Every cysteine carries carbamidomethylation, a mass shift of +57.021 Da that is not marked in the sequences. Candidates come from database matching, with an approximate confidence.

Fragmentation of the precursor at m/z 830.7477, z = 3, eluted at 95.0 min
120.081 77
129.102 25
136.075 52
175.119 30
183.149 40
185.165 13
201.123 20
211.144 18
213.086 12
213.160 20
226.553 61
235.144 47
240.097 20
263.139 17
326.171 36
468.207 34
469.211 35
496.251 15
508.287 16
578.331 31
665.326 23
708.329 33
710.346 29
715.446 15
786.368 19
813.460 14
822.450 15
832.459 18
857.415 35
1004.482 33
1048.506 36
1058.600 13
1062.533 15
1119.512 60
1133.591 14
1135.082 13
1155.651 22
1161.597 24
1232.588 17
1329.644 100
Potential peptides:
1. YVGSGKLDGNGIPLDFFSDVYAR, 99%
Modifications: none; Theoretical neutral mass: 2489.2227 Da; Precursor error: -0.6 ppm; Bond coverage: 10 of 22; Protein match: ABC-type dipeptide transport system, periplasmic component (Ferpe_0761, H9UBI5); Taxon: Fervidobacterium pennivorans; Order taken from the database: Y1-V2, G3-G11, S18-D19, V20-A22
Marked peaks:
175.119: y1
508.287: y4
710.346: y6
857.415: y7
1004.482: y8
1119.512: y9
1232.588: y10
1329.644: y11
665.326: y11++
263.139: b2
1048.506: b11
1161.597: b12
235.144: a2
1133.591: a12
183.149: internal IP-CO
211.144: internal IP
326.171: internal PLD
120.081: imm F
136.075: imm Y

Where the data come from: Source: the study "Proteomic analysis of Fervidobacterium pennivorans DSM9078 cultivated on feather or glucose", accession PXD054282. In terms of species, the sample is from Fervidobacterium pennivorans DSM 9078. Experimental condition: strain: DSM 9078; genome: CP003260. Cleavage enzyme: trypsin. The instrument was Orbitrap Exploris 480.